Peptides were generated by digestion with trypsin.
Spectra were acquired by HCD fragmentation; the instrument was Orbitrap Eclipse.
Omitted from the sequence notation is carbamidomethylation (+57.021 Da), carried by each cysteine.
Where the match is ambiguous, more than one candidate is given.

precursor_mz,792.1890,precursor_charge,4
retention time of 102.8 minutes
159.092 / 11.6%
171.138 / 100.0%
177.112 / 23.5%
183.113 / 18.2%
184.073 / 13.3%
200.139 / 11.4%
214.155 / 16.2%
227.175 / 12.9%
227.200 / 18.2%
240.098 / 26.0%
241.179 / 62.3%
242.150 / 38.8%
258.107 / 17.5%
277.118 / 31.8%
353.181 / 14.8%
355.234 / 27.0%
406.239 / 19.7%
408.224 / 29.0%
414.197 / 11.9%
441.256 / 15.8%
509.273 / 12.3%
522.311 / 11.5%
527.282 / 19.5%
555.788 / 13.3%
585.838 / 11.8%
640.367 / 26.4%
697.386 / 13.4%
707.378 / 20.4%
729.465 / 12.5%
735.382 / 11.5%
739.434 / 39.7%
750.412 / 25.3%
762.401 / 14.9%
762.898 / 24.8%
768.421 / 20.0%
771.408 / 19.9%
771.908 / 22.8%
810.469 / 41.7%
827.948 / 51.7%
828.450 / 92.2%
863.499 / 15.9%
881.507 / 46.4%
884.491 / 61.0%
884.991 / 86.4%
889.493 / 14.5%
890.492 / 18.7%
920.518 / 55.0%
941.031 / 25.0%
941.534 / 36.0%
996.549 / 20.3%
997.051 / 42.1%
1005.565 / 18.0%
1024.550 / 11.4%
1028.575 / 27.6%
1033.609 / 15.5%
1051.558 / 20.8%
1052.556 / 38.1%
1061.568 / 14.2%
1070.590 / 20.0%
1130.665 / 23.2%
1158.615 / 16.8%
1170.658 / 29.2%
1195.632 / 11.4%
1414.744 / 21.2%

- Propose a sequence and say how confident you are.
  1. LPTSQLVAAFEQLLLQNEHLGLTQLGGFK, confident

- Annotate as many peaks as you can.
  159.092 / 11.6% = ?
171.138 / 100.0% = ?
177.112 / 23.5% = ?
183.113 / 18.2% = ?
184.073 / 13.3% = ?
200.139 / 11.4% = ?
214.155 / 16.2% = ?
227.175 / 12.9% = ?
227.200 / 18.2% = ?
240.098 / 26.0% = ?
241.179 / 62.3% = ?
242.150 / 38.8% = internal VAA
258.107 / 17.5% = ?
277.118 / 31.8% = ?
353.181 / 14.8% = ?
355.234 / 27.0% = internal QLL
406.239 / 19.7% = ?
408.224 / 29.0% = y4
414.197 / 11.9% = internal PTSQ
441.256 / 15.8% = ?
509.273 / 12.3% = b5-18
522.311 / 11.5% = ?
527.282 / 19.5% = b5
555.788 / 13.3% = ?
585.838 / 11.8% = y11^2
640.367 / 26.4% = b6
697.386 / 13.4% = ?
707.378 / 20.4% = y13^2
729.465 / 12.5% = ?
735.382 / 11.5% = ?
739.434 / 39.7% = b7
750.412 / 25.3% = y7
762.401 / 14.9% = ?
762.898 / 24.8% = y14-17^2
768.421 / 20.0% = ?
771.408 / 19.9% = y14^2
771.908 / 22.8% = y14^2+i
810.469 / 41.7% = b8
827.948 / 51.7% = y15^2
828.450 / 92.2% = y15^2+i
863.499 / 15.9% = y8
881.507 / 46.4% = b9
884.491 / 61.0% = y16^2
884.991 / 86.4% = y16^2+i
889.493 / 14.5% = ?
890.492 / 18.7% = ?
920.518 / 55.0% = y9
941.031 / 25.0% = y17^2
941.534 / 36.0% = y17^2+i
996.549 / 20.3% = y18-17^2
997.051 / 42.1% = y18-17^2+i
1005.565 / 18.0% = ?
1024.550 / 11.4% = ?
1028.575 / 27.6% = b10
1033.609 / 15.5% = y10
1051.558 / 20.8% = ?
1052.556 / 38.1% = ?
1061.568 / 14.2% = ?
1070.590 / 20.0% = ?
1130.665 / 23.2% = ?
1158.615 / 16.8% = ?
1170.658 / 29.2% = y11
1195.632 / 11.4% = ?
1414.744 / 21.2% = ?

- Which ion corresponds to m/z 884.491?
  m/z 884.491 is assigned as y16^2, that is, the last 16 residues (LLQNEHLGLTQLGGFK), charge 2+.